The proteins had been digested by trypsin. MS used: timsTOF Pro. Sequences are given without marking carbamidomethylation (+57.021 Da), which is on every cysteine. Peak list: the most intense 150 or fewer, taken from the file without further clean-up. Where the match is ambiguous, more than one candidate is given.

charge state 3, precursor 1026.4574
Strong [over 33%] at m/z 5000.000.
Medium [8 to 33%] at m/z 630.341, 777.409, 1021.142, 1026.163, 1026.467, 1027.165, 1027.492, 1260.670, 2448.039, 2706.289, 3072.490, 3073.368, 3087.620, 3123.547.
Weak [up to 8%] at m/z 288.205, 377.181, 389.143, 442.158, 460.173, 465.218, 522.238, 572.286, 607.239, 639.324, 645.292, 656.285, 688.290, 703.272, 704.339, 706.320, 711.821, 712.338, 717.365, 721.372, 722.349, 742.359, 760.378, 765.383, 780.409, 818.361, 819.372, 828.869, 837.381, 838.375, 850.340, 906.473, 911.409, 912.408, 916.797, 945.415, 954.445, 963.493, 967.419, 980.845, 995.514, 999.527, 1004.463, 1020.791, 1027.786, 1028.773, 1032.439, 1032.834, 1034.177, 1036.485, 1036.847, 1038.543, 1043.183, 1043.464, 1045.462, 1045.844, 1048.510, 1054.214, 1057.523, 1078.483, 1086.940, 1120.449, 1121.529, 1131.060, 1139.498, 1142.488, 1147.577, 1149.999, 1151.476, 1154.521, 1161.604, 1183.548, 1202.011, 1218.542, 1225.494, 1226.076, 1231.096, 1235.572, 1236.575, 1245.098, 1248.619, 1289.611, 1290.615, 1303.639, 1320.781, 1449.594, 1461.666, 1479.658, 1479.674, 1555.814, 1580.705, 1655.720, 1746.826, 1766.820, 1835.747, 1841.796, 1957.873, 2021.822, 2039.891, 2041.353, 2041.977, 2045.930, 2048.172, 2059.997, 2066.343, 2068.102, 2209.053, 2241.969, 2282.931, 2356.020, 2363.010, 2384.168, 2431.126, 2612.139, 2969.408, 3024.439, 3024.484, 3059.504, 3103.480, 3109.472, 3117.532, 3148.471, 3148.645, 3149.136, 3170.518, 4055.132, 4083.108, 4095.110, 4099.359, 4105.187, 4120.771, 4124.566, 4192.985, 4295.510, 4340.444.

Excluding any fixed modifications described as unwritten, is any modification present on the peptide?
No modification to report.

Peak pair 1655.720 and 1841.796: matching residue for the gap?
Gap: 186.076 | Match: tryptophan (W) | Residue mass: 186.079

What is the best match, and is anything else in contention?
YGMLGSIDSNTGDSSLGWDTDQFPMNLR
Confidence: 0.99

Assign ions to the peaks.
288.205 is y2; 465.218 is b4; 522.238 is b5; 630.341 is y5; 704.339 is b7-H2O; 711.821 is y11 2+; 722.349 is b7; 760.378 is y6-NH3; 777.409 is y6; 837.381 is b8; 1020.791 is p-NH3 3+; 1121.529 is y9; 1139.498 is b11; 1218.542 is y10-H2O; 1461.666 is y12-H2O; 1479.674 is y12; 1580.705 is b16-H2O; 1655.720 is b17; 1766.820 is y15; 1841.796 is b18; 2039.891 is y18; 2282.931 is b22-H2O; 2356.020 is y21; 2448.039 is b23

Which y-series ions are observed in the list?
y2, y5, y6, y9, y11, y12, y15, y18 and y21.

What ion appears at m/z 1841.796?
It is b18 at m/z 1841.796: the first 18 residues (YGMLGSIDSNTGDSSLGW), charge 1+.